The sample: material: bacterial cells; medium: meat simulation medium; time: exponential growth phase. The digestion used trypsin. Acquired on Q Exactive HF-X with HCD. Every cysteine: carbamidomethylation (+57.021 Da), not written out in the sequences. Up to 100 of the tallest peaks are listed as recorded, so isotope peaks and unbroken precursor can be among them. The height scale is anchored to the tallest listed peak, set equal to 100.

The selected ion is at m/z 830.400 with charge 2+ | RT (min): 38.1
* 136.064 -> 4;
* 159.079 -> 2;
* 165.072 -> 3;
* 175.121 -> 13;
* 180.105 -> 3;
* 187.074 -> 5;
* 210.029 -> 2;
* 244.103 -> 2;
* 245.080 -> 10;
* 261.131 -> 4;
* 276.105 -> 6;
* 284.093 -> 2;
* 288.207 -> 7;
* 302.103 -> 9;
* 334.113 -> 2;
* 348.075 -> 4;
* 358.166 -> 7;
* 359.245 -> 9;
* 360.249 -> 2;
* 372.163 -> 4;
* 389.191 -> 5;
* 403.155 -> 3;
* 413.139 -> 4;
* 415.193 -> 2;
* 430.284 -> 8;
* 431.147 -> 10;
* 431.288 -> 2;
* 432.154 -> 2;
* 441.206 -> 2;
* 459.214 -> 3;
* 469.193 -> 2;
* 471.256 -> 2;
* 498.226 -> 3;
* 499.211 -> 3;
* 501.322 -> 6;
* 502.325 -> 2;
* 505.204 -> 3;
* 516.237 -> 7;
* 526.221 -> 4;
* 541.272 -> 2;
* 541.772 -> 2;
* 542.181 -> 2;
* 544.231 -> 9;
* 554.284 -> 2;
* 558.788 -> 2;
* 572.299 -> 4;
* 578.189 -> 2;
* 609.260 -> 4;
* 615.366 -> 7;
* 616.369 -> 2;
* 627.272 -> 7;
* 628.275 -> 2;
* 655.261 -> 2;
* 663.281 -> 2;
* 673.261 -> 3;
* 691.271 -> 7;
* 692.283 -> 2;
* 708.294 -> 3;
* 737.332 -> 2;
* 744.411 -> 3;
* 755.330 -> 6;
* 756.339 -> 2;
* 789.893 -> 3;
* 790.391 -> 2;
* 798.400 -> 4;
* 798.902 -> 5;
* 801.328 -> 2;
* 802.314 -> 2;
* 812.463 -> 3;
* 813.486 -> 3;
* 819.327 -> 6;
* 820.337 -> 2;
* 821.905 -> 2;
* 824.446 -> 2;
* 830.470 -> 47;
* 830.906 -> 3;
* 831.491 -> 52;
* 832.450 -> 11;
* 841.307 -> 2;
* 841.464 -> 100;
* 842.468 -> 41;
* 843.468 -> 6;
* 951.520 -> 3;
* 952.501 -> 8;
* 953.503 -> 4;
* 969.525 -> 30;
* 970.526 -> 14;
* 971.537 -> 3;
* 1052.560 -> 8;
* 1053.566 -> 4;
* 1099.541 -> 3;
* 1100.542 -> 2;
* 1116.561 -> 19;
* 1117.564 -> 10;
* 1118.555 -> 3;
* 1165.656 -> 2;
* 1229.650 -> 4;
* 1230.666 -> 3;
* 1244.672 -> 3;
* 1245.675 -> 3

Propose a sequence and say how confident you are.
#1 GEDELM[Oxidation]QPENAAAIR (near certain, 99%)

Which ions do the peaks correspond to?
175.121 [y1], 288.207 [y2], 359.245 [y3], 430.284 [y4], 501.322 [y5], 615.366 [y6], 744.411 [y7], 841.464 [y8], 969.525 [y9], 1116.561 [y10], 558.788 [y10 2+], 1229.650 [y11], 187.074 [b2], 302.103 [b3], 431.147 [b4], 544.231 [b5], 691.271 [b6], 819.327 [b7], 824.446 [y8-NH3], 951.520 [y9-H2O], 952.501 [y9-NH3], 1052.560 [y10-CH4SO], 1099.541 [y10-NH3], 1165.656 [y11-CH4SO], 284.093 [b3-H2O], 413.139 [b4-H2O], 526.221 [b5-H2O], 627.272 [b6-CH4SO], 673.261 [b6-H2O], 755.330 [b7-CH4SO], 801.328 [b7-H2O], 159.079 [a2], 403.155 [a4], 516.237 [a5], 798.400 [precursor-CH4SO 2+], 245.080 [int ED], 261.131 [int LM[Oxidation]], 276.105 [int M[Oxidation]Q], 358.166 [int DEL], 389.191 [int LM[Oxidation]Q], 505.204 [int DELM[Oxidation]], 360.249 [y3 iso1], 431.288 [y4 iso1], 432.154 [b4 iso1], 502.325 [y5 iso1], 616.369 [y6 iso1], 628.275 [b6-CH4SO iso1], 756.339 [b7-CH4SO iso1], 798.902 [precursor-CH4SO 2+ iso1], 820.337 [b7 iso1], 842.468 [y8 iso1], 843.468 [y8 iso2], 953.503 [y9-NH3 iso1], 970.526 [y9 iso1], 971.537 [y9 iso2], 1053.566 [y10-CH4SO iso1], 1100.542 [y10-NH3 iso1], 1117.564 [y10 iso1]

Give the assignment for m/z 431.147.
m/z 431.147 is b4: the first 4 residues (GEDE), charge 1+.

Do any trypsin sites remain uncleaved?
None.

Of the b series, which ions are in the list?
b2, b3, b4, b5, b6 and b7.